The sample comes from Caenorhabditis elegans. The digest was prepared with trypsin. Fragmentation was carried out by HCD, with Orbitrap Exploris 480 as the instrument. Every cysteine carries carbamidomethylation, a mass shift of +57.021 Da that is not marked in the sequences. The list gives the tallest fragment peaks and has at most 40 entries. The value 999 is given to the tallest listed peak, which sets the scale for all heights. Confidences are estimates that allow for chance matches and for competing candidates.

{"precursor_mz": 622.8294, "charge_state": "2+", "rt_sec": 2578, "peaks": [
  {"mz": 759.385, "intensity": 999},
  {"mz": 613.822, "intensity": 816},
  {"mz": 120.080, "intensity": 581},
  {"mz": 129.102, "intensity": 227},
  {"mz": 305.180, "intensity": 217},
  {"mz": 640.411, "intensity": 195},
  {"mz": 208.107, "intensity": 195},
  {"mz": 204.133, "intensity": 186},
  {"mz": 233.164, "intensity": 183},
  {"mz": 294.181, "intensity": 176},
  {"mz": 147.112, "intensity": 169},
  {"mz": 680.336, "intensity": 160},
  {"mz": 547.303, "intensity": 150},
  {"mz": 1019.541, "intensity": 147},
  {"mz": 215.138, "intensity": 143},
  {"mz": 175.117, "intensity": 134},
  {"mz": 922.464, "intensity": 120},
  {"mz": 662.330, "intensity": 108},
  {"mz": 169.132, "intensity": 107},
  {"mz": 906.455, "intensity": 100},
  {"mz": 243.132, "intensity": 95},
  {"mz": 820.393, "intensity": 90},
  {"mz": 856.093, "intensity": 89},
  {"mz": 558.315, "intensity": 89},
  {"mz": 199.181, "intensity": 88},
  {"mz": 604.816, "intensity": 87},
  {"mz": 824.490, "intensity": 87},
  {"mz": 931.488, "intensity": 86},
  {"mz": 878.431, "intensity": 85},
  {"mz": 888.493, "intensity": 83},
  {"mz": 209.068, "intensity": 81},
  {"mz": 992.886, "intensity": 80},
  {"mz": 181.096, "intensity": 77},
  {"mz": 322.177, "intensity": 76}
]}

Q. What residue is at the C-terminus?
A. It is lysine (K).

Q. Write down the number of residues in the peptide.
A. 11 amino acid residues.

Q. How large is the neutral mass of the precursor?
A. The value is 1243.644 Da, the product of (m/z − 1.00728) and 2.

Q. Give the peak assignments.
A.
ion	m/z
y1	147.11
y2	204.13
y3	305.18
y5	547.30
y6	662.33
y7	759.39
y8	906.46
y9	1019.54
y1-H2O	129.10
b2-H2O	208.11
b3-NH3	322.18
b6-H2O	680.34
b8-H2O	922.46
precursor-H2O 2+	613.82
IE-CO internal	215.14
IE internal	243.13
immonium F	120.08

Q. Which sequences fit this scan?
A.
  QPLFPDIETGK (secure)